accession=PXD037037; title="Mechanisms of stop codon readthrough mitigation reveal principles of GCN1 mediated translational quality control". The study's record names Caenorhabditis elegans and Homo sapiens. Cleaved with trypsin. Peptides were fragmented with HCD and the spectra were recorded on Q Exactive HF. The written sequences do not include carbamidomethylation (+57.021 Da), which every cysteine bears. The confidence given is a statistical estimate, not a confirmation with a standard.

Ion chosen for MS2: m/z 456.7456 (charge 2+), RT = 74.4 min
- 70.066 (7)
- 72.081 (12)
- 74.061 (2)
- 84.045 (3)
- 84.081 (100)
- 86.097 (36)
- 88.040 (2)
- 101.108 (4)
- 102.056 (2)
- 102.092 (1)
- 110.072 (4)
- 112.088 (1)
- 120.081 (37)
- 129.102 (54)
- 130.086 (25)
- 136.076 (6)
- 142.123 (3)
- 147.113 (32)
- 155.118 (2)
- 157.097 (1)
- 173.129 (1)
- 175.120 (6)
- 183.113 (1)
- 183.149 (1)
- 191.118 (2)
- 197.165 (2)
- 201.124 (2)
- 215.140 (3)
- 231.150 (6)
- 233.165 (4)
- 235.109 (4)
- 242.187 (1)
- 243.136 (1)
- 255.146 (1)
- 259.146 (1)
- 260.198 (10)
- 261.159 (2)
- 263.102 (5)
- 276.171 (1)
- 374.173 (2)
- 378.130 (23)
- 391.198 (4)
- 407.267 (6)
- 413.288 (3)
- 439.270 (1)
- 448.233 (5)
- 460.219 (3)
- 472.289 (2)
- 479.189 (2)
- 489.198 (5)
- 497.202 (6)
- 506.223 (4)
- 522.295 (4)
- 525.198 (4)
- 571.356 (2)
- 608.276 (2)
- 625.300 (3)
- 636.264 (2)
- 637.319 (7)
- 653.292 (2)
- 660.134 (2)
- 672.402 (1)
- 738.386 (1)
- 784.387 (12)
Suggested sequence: KFDDFLK
ID confidence: confident, 99%
Theoretical neutral mass: 911.4753 Da | Intensity explained: 77% | Bonds covered: 6 of 6 | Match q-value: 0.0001 | Protein: Spectrin alpha chain (spc-1, Q21408) | Order not shown by the fragments: none
Ions assigned: {"84.081": "Imm-K-17", "86.097": "Imm-L/I", "88.040": "Imm-D", "101.108": "a1", "120.081": "Imm-F", "129.102": "y1-18", "130.086": "y1-17", "147.113": "y1", "242.187": "y2-18", "259.146": "b2-17", "260.198": "y2", "276.171": "b2", "374.173": "b3-17", "378.130": "internal FDD", "391.198": "b3", "407.267": "y3", "448.233": "p-17^2+", "489.198": "b4-17", "506.223": "b4", "522.295": "y4", "525.198": "internal FDDF", "625.300": "a5", "636.264": "b5-17", "637.319": "y5", "653.292": "b5", "784.387": "y6"}